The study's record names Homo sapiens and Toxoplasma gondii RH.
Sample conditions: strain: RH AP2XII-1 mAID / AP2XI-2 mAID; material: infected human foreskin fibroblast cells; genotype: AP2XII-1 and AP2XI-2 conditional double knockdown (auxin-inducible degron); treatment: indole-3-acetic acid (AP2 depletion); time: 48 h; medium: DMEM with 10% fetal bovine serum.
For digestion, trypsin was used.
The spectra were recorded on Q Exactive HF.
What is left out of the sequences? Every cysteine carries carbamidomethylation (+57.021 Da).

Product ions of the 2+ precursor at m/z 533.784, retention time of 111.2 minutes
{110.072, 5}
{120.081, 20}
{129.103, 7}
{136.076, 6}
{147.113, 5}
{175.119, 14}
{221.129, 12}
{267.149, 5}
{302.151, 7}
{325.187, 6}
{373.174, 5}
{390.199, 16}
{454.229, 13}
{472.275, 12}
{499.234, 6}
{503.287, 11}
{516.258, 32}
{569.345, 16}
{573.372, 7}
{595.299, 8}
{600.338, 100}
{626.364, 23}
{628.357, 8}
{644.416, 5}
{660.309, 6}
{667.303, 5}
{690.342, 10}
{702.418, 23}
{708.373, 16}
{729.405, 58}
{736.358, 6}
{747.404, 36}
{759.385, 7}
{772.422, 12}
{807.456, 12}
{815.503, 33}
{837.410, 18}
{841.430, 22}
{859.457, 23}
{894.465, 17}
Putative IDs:
1) ATFFPLNEK, probability 0.99
Elemental formula: C51H75N11O14
Explained intensity: 37%
Cleavages seen: 6 of 8
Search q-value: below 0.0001
Protein match: SAG-related sequence SRS44 (BN1205_081610, B9QEX1)
Fragment assignments: {"120.08": "imm. F", "129.10": "y1-H2O", "147.11": "y1", "302.15": "b3-H2O", "325.19": "int. PLN", "373.17": "y3-NH3", "390.20": "y3", "454.23": "int. PLNE", "503.29": "y4", "600.34": "y5", "747.40": "y6", "894.47": "y7"}